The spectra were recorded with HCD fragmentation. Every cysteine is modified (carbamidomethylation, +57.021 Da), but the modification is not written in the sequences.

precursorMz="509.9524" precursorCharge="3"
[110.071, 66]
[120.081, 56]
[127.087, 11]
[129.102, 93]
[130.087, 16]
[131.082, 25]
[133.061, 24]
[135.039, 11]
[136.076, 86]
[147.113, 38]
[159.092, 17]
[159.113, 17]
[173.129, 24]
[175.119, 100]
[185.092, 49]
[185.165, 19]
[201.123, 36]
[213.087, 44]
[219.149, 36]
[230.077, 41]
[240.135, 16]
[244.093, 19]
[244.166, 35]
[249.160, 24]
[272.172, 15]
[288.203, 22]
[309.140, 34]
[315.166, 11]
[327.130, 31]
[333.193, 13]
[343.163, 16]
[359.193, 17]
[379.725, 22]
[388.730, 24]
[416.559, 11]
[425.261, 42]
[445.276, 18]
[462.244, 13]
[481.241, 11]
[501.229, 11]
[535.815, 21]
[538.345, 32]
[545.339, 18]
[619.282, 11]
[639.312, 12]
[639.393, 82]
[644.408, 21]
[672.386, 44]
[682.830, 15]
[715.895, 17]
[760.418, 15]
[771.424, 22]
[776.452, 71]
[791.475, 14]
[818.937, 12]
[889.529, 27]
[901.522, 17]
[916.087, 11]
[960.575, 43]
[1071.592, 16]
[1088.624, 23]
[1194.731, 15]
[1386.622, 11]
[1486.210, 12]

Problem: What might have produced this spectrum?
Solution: PDNLQALHTLHLR
Confidence in the match: firm

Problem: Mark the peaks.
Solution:
110.071,immonium H
175.119,y1
185.092,a2
213.087,b2
230.077,int DN
288.203,y2
327.130,b3
343.163,int DNL
379.725,y6-H2O^2+
388.730,y6^2+
425.261,y3
445.276,y7^2+
535.815,y9-H2O^2+
538.345,y4
639.312,b6
639.393,y5
715.895,y12^2+
776.452,y6
889.529,y7
960.575,y8
1088.624,y9

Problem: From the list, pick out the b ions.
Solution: b2, b3 and b6.

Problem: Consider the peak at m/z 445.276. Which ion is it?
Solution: m/z 445.276 is y7^2+: the last 7 residues (LHTLHLR), charge 2+.

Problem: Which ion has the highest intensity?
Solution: m/z 175.119 = y1; the last residue (R), charge 1+.